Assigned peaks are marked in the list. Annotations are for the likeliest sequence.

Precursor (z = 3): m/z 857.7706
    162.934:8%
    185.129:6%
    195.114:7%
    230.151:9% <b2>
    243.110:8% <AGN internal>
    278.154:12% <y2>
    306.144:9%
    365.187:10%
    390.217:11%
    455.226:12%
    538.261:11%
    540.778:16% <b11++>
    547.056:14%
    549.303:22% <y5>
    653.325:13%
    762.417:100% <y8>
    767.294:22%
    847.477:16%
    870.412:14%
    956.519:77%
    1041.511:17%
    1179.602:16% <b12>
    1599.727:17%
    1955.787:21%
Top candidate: TKEQASHLGGAVMSGAGNIAAATGLMK
Probability correct: 0.60

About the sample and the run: Experimental condition: organism: Carassius carassius. Cleavage enzyme: trypsin. Instrument of acquisition: Q Exactive.